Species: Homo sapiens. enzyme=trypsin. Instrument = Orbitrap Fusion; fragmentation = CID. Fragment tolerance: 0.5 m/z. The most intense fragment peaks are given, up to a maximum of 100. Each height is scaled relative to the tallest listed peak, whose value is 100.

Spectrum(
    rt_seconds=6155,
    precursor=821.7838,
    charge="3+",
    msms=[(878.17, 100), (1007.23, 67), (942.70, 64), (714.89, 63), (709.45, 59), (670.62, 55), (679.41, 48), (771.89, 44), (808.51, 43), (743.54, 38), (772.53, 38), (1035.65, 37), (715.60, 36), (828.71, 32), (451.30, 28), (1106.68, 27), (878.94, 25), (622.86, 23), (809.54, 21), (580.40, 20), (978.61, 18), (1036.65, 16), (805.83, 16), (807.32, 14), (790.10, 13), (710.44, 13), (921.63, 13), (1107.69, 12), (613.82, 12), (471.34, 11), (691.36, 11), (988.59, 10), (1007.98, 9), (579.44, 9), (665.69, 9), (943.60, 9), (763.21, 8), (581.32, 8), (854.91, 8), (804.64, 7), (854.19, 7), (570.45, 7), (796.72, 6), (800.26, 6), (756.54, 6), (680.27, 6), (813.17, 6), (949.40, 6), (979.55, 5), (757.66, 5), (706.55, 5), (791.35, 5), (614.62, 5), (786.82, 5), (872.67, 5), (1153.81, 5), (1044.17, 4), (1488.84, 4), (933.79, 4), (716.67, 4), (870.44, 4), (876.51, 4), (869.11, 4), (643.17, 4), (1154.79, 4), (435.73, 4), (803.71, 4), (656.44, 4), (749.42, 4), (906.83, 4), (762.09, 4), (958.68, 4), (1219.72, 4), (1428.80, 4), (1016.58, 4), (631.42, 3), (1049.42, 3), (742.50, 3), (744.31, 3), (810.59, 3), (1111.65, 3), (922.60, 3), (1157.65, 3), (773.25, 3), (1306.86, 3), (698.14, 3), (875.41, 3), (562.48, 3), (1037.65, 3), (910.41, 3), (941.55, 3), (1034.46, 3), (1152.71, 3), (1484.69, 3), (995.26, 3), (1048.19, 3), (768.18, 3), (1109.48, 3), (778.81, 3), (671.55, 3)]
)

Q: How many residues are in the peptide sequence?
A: 19 amino acid residues.

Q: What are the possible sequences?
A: (tmtpro)-SNHGGIASESLAGGLVEEK(tmtpro) (99%)

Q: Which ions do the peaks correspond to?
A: b(16)²⁺ = 878.17, b(18)²⁺ = 1007.23, b(17)²⁺ = 942.70, b(12)²⁺ = 714.89, y(3) = 709.45, b(11)-H2O²⁺ = 670.62, b(11)²⁺ = 679.41, b(14)²⁺ = 771.89, y(4) = 808.51, b(13)²⁺ = 743.54, y(7) = 1035.65, b(15)²⁺ = 828.71, y(1) = 451.30, y(8) = 1106.68, b(10)²⁺ = 622.86, y(4) 13C = 809.54, y(2) = 580.40, y(6) = 978.61, y(3) 13C = 710.44, y(5) = 921.63, y(8) 13C = 1107.69, b(10)-H2O²⁺ = 613.82, b(7)²⁺ = 471.34, y(3)-H2O or y(18)³⁺ = 691.36, b(9)²⁺ = 579.44, b(14)-H2O²⁺ = 763.21, y(2) 13C = 581.32, y(14)²⁺ = 854.19, b(6) = 870.44, y(12)²⁺ = 762.09, y(9) = 1219.72, b(12) = 1428.80, y(5) 13C = 922.60, b(9) = 1157.65, y(10) = 1306.86, b(7) = 941.55

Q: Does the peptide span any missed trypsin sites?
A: Zero.

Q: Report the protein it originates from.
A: Nuclear receptor coactivator 6 (NCOA6, Q14686), residues 1935 to 1953.

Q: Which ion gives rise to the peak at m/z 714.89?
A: m/z 714.89 is b(12)²⁺: the first 12 residues (SNHGGIASESLA), charge 2+.